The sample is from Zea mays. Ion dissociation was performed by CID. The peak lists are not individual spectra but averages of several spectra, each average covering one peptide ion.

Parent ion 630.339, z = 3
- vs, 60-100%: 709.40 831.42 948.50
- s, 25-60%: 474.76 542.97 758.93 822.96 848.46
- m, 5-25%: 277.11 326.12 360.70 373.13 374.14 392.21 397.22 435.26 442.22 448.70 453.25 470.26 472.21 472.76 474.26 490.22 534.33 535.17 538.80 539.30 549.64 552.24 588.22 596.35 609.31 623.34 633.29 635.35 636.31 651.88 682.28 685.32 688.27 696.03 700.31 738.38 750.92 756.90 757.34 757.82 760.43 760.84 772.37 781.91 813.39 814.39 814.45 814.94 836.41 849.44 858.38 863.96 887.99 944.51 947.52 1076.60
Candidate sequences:
1. N(+0.98)EQVDLLKPDTTVIFR - 95%
Monoisotopic mass: 1887.9942 Da | Cleavages seen: 9 of 15 | Residues whose order the peaks leave open: N1-E2, P9-T12, I14-R16
Labelled peaks:
- 709.40: y12++
- 948.50: y8+
- 474.76: y8++
- 758.93: y13++
- 822.96: y14++
- 435.26: y3+
- 651.88: y11++
- 534.33: y4+
- 700.31: b6+
- 373.13: b3+
- 1076.60: y9+
- 814.45: y14-NH3++
- 813.39: b7+
- 538.80: y9++
- 472.21: b4+
- 442.22: int(KPDT)